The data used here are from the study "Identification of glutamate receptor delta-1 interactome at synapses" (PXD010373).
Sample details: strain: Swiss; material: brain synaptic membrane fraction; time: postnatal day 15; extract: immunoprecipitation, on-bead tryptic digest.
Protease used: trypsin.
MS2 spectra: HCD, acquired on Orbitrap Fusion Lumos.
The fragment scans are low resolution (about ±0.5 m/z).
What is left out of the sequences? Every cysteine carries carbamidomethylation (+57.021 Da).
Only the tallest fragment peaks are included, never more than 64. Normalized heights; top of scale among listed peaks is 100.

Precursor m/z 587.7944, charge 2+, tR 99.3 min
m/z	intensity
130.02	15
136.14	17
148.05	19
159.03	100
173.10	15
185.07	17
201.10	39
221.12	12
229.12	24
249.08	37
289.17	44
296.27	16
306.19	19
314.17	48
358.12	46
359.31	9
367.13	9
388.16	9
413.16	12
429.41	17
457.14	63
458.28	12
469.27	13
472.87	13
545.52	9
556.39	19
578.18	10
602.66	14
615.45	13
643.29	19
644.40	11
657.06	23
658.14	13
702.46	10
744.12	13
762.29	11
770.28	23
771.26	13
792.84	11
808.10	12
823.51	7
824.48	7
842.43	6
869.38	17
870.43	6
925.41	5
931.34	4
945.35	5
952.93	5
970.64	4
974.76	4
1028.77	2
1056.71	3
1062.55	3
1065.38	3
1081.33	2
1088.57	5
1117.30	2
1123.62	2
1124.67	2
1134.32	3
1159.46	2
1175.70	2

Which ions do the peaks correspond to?
159.03 imm W | 314.17 b3 | 201.10 b2 | 770.28 b7 | 306.19 y2 | 869.38 b8 | 296.27 b3-H2O | 173.10 a2 | 771.26 b7 iso1 | 413.16 b4 | 762.29 y6 | 388.16 y3-NH3 | 870.43 b8 iso1

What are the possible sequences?
* EAIVPMEVWT | 0.99

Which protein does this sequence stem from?
Phospholipase D1 (Pld1, Q9Z280), residues 1065 to 1074.